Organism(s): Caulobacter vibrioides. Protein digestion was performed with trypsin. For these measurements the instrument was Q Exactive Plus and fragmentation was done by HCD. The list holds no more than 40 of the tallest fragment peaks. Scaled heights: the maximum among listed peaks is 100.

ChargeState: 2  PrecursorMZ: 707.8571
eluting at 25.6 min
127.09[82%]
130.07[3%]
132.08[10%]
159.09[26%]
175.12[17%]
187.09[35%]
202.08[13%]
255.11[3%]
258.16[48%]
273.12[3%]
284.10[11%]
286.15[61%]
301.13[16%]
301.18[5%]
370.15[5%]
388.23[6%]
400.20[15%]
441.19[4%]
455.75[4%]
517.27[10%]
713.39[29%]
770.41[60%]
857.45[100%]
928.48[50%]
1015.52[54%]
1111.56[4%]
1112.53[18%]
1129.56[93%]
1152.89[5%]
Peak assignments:
175.12  y1
388.23  y3
517.27  y4
713.39  y6
770.41  y7
857.45  y8
928.48  y9
1015.52  y10
1129.56  y11
286.15  b2
400.20  b3
1112.53  y11-NH3
258.16  a2
202.08  int. NS
255.11  int. NSA-H2O
273.12  int. NSA
301.13  int. WN
159.09  Imm-W
Proposed sequence: VWNSASGPVENVR (0.99)
Mods: none | Formula: C61H95N19O20 | Monoisotopic mass: 1413.7001 Da | Share of listed intensity explained: 79% | Backbone bonds with an ion: 9 of 12 | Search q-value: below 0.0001 | From protein: Alkaline phosphatase (CCNA_01636, A0A0H3C7W8) | Taxon: Caulobacter vibrioides | Residues whose order the peaks leave open: V1-W2, P8-V9, N11-V12